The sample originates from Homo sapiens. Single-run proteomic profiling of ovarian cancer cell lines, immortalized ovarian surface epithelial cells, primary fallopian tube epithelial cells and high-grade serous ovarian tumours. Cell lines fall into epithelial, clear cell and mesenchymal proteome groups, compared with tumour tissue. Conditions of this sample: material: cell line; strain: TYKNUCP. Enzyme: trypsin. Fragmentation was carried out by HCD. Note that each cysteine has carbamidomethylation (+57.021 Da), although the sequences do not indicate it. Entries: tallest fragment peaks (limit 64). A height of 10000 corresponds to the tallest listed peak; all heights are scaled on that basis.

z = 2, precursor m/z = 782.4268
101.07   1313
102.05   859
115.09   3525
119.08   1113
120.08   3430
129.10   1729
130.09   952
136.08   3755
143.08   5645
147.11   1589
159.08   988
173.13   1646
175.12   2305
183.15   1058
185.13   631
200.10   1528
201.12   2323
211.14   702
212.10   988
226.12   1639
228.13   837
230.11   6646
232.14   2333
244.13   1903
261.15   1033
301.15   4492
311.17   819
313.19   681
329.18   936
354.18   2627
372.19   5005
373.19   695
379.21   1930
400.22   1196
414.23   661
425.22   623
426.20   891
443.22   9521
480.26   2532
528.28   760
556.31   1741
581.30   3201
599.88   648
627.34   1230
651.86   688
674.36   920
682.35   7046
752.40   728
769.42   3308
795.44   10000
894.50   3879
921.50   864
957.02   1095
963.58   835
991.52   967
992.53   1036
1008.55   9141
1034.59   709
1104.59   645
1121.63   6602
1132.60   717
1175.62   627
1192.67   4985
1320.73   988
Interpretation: [Carbamyl]-VTQALNVLTTTFGR (0.99)
Modified residues: carbamylation on the N-terminus | Chemical formula: C68H114N20O22 | Calculated mass: 1562.8417 Da | Bond coverage: 13 of 13 | From protein: Integrator complex assembly factor BRAT1 (BRAT1, Q6PJG6) | Residues: 214-227 | Organism: Homo sapiens | Order not shown by the fragments: none
Peak assignments: 795.44 [y7], 443.22 [b4], 1008.55 [y9], 682.35 [y6], 230.11 [internal TQ], 1121.63 [y10], 143.08 [b1], 372.19 [b3], 1192.67 [y11], 301.15 [internal TQA], 894.50 [y8], 115.09 [a1], 120.08 [imm(F)], 769.42 [b7], 581.30 [y5], 354.18 [b3-H2O], 480.26 [y4], 232.14 [y2], 175.12 [y1], 379.21 [y3], 244.13 [b2], 556.31 [b5], 226.12 [b2-H2O], 200.10 [internal QA], 101.07 [imm(Q)], 992.53 [y9-NH3 iso1], 212.10 [internal TQ-H2O], 1320.73 [y12], 991.52 [y9-NH3], 426.20 [b4-NH3], 228.13 [internal LN], 752.40 [b7-NH3], 651.86 [y12-H2O++], 313.19 [internal QAL], 414.23 [internal TQAL], 185.13 [internal AL], 425.22 [b4-H2O]